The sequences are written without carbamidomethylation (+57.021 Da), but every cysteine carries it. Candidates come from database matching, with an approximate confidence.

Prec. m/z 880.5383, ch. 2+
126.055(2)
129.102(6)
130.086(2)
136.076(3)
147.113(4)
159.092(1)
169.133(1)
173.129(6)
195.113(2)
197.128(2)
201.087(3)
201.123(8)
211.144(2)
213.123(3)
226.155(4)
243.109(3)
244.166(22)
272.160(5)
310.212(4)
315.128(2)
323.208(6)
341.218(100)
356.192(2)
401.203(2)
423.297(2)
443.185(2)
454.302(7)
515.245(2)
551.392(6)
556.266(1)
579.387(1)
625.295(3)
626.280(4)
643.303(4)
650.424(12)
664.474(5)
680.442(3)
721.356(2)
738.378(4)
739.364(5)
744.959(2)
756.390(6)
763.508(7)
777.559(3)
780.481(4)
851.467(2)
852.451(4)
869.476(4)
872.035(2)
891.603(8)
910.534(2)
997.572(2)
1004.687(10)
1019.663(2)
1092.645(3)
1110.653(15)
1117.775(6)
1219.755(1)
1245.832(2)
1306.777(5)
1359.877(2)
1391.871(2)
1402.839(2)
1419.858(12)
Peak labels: 147.11 [y1]; 244.17 [y2]; 341.22 [y3]; 454.30 [y4]; 650.42 [y6]; 763.51 [y7]; 891.60 [y8]; 1004.69 [y9]; 1117.78 [y10]; 1245.83 [y11]; 1359.88 [y12]; 680.44 [y12++]; 744.96 [y13++]; 780.48 [y14++]; 201.12 [b2]; 272.16 [b3]; 401.20 [b4]; 515.25 [b5]; 643.30 [b6]; 756.39 [b7]; 869.48 [b8]; 997.57 [b9]; 1110.65 [b10]; 1306.78 [b12]; 1419.86 [b13]; 129.10 [y1-H2O]; 130.09 [y1-NH3]; 226.16 [y2-H2O]; 323.21 [y3-H2O]; 625.30 [b6-H2O]; 626.28 [b6-NH3]; 738.38 [b7-H2O]; 739.36 [b7-NH3]; 851.47 [b8-H2O]; 852.45 [b8-NH3]; 1092.65 [b10-H2O]; 1402.84 [b13-NH3]; 173.13 [a2]; 1391.87 [a13]; 169.13 [int PV-CO]; 195.11 [int PP]; 197.13 [int PV]; 201.09 [int AE]; 211.14 [int LP]; 243.11 [int NQ]; 310.21 [int LPV]; 315.13 [int AEN]; 356.19 [int NQL]; 423.30 [int LPVL]; 443.19 [int AENQ]
Sequences that fit: {"SLAENQLLKLPVLPPK": "99%"}
Theoretical neutral mass: 1759.0608 Da
Precursor error: +0.7 ppm
Explained intensity: 91%
Bonds covered: 13 of 15
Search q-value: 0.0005
From protein: Mimecan (OGN, P20774)
Protein positions: 173-188
Organism: Homo sapiens
Termini: one end was not made by the enzyme

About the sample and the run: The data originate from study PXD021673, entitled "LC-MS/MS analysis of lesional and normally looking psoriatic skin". Material from Homo sapiens was analysed. Sample details: material: healthy skin; clinical group: healthy volunteer. Digestion: trypsin. Setup: Q Exactive, HCD.